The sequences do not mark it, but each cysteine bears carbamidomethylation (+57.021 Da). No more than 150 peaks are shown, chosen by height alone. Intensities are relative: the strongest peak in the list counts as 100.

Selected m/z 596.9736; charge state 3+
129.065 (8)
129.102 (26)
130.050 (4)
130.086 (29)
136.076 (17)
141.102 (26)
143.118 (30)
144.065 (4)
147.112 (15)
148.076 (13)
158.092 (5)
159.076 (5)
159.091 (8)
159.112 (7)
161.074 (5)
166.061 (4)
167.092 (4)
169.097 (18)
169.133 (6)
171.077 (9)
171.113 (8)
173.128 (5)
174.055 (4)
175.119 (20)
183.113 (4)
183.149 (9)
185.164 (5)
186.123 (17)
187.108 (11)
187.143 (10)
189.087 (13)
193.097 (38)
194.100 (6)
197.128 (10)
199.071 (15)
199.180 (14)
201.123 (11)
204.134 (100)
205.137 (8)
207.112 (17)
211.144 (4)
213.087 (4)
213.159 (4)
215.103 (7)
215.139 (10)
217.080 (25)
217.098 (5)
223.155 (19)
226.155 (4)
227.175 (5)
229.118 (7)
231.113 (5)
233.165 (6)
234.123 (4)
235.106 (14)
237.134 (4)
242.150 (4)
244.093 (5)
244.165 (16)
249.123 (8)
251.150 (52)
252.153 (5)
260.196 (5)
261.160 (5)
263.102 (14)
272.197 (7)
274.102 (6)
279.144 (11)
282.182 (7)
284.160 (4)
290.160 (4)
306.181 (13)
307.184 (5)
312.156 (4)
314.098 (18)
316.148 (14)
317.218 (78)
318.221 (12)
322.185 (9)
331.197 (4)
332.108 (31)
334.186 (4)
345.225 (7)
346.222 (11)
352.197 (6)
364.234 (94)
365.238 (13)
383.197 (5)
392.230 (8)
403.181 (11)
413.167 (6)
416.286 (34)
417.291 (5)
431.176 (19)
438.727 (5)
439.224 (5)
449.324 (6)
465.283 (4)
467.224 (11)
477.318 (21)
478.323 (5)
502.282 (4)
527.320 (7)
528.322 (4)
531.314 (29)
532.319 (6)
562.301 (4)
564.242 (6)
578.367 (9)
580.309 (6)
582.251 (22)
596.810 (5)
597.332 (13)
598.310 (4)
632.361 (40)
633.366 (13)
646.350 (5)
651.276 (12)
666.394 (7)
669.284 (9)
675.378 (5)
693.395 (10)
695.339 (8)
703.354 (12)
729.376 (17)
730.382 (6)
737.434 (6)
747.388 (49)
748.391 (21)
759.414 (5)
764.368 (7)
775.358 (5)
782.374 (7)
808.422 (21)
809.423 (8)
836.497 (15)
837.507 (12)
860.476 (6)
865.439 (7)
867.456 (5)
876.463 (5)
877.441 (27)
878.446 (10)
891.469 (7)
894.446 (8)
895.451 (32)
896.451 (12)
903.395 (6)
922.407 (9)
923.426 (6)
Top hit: none found

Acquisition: Organism(s): Escherichia coli. The protein sample was treated with trypsin for digestion. Fragmentation was carried out by HCD, with Q Exactive as the instrument.